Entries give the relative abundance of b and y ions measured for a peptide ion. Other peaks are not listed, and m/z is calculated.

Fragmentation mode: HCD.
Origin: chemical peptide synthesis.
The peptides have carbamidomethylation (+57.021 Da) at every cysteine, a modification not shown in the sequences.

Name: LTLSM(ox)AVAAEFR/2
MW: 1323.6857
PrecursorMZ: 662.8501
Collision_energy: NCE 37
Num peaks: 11
175.119 261 y1
215.139 467 b2
322.187 543 y2
451.230 98 y3
522.267 250 y4
593.304 901 y5
692.373 652 y6
763.410 999 y7
910.445 174 y8
997.477 369 y9
1110.561 87 y10

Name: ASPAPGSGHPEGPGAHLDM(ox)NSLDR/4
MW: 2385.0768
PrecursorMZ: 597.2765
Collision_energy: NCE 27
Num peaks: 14
159.076 66 b2
175.119 22 y1
256.129 22 b3
327.166 22 b4
542.251 88 y15^3+
558.759 22 y9^2+
654.962 33 y19^3+
687.313 999 y20^3+
699.825 22 y13^2+
710.992 110 y21^3+
743.343 165 y22^3+
812.873 66 y15^2+
866.367 22 y7
1030.466 22 y20^2+

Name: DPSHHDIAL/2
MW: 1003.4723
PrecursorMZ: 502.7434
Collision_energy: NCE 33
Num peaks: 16
132.102 440 y1
203.139 420 y2
213.087 60 b2
287.622 350 b5^2+
300.119 20 b3
345.136 969 b6^2+
401.678 529 b7^2+
437.196 350 b8^2+
445.230 120 y8^2+
568.309 40 y5
574.237 509 b5
689.264 999 b6
705.368 30 y6
792.400 70 y7
802.348 310 b7
873.385 170 b8

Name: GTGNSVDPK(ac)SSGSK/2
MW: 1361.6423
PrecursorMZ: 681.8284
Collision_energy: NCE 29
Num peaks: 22
147.113 20 y1
159.076 90 b2
234.145 20 y2
291.166 100 y3
330.141 80 b4
366.698 20 y7^2+
378.198 90 y4
417.173 50 b5
424.211 20 y8^2+
465.230 190 y5
516.241 20 b6
517.262 20 y10^2+
602.794 20 y12^2+
631.268 80 b7
635.336 40 y6
732.389 999 y7
847.416 779 y8
898.427 20 b9
946.484 290 y9
1033.516 250 y10
1147.559 30 y11
1204.580 70 y12

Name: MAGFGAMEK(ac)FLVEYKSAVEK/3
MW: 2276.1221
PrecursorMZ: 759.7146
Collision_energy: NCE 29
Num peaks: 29
147.113 160 y1
203.085 999 b2
260.106 849 b3
276.155 170 y2
375.224 90 y3
407.175 100 b4
446.261 100 y4
464.196 50 b5
477.251 30 y8^2+
526.785 50 y9^2+
533.293 260 y5
583.327 40 y10^2+
656.861 50 y11^2+
661.388 170 y6
741.914 130 y12^2+
806.435 270 y13^2+
824.451 260 y7
871.955 360 y14^2+
907.474 230 y15^2+
935.985 699 y16^2+
953.494 559 y8
1009.519 110 y17^2+
1038.030 470 y18^2+
1052.562 430 y9
1073.548 260 y19^2+
1165.646 310 y10
1312.715 310 y11
1482.820 90 y12
1611.863 30 y13

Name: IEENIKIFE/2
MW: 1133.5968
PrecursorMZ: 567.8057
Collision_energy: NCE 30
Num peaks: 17
148.060 440 y1
243.134 999 b2
295.129 360 y2
372.177 80 b3
408.213 30 y3
420.745 20 b7^2+
486.219 170 b4
511.264 30 y8^2+
536.308 360 y4
599.304 80 b5
649.392 110 y5
727.398 240 b6
763.435 150 y6
840.483 150 b7
892.477 460 y7
987.551 60 b8
1021.520 240 y8

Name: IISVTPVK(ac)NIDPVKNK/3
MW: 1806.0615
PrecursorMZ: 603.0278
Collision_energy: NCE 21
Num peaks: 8
227.175 120 b2
314.207 10 b3
585.372 10 y5
647.380 80 y11^2+
697.904 90 y12^2+
747.438 50 y13^2+
790.954 999 y14^2+
847.496 70 y15^2+

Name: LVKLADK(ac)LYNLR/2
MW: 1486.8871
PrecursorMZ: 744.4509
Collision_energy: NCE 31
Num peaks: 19
175.119 80 y1
213.160 70 b2
288.203 40 y2
341.255 80 b3
402.246 80 y3
454.339 240 b4
525.376 70 b5
565.309 170 y4
638.375 949 y10^2+
640.403 80 b6
678.393 150 y5
687.909 130 y11^2+
810.508 20 b7
848.499 440 y6
923.592 20 b8
963.526 420 y7
1034.563 999 y8
1147.647 849 y9
1275.742 280 y10

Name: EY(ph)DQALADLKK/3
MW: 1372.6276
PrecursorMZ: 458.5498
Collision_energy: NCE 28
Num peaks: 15
147.113 70 y1
194.650 30 y3^2+
252.163 30 y4^2+
275.208 140 y2
287.682 130 y5^2+
344.224 80 y6^2+
373.080 30 b2
379.742 20 y7^2+
388.292 250 y3
503.319 330 y4
574.356 999 y5
616.165 250 b4
687.202 350 b5
687.440 290 y6
758.477 40 y7